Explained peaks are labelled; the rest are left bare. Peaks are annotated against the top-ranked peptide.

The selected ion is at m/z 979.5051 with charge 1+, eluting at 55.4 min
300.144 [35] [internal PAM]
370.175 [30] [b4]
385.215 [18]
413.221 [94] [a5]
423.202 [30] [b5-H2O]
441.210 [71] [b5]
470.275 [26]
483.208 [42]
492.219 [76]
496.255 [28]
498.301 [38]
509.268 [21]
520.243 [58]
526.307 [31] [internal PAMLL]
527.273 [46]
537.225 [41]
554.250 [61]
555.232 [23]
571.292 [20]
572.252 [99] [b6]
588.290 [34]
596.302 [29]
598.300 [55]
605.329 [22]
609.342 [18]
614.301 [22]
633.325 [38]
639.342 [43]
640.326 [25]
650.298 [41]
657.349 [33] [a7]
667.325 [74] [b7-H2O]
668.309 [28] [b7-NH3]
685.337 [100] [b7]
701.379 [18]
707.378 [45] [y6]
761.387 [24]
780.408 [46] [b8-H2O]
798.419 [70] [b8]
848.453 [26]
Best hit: ASNPAMLLY
Assignment confidence: 0.99
Molecular formula: C44H70N10O13S | Error: +13.6 ppm | Intensity explained: 47% | Bonds covered: 6 of 8 | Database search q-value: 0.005 | Source protein: Cysteine-rich protein 2-binding protein (KAT14, Q9H8E8) | Protein positions: 738-746 | Species: Homo sapiens | Precursor neutral mass: 978.498 Da

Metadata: The specimen is from Homo sapiens. Experimental condition: material: pancreatic islets; clinical group: non-diabetic donor; treatment: none (untreated); extract: HLA class I-bound peptides (W6/32 immunoprecipitation). The peptides under study were measured in the absence of a protease digestion step. Analysis was carried out on timsTOF SCP.